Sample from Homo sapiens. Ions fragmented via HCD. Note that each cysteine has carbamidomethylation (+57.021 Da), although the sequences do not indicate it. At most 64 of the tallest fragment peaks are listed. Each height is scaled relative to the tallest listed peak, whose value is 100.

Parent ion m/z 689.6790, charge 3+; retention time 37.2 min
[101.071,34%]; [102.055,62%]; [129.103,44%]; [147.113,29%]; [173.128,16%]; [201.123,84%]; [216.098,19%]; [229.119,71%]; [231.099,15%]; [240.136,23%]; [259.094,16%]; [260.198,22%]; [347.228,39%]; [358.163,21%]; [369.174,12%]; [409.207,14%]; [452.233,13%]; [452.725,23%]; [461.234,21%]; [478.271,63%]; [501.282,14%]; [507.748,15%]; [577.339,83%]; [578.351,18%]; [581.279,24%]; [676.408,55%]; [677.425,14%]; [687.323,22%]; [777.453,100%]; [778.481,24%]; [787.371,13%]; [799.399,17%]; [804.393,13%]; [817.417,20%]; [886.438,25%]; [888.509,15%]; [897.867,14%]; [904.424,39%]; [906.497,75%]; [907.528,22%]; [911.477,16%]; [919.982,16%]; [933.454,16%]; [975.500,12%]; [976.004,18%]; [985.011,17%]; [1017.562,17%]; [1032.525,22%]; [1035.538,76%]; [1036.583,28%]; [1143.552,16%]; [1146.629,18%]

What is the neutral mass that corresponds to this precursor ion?
2066.015 Da, the result of (m/z minus 1.00728) times 3.

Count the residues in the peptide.
It contains 18 residues.

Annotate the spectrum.
y1 +K 147.11 | y2 +L 260.20 | y3 +S 347.23 | y4 +M 478.27 | y5 +V 577.34 | y6 +V 676.41 | y7 +T 777.45 | y8 +E 906.50 | y9 +E 1035.54 | b2 +VE 229.12 | b3 +E 358.16 | b7^2 409.21 | b8 +S 904.42 | b8^2 452.73 | y1-H2O 129.10 | b9-H2O^2 507.75 | a2 201.12 | internal-SQ 216.10 | internal-TE 231.10 | internal-EE 259.09 | immonium Q 101.07 | immonium E 102.06

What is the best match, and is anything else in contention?
VEEKTTESQEETVVMSLK
ID confidence: secure, 99%

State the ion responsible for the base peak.
The m/z 777.453 peak is y7, meaning the last 7 residues (TVVMSLK), charge 1+.

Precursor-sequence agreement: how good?
Referenced to the computed m/z of 689.6769, the error is +3.0 ppm.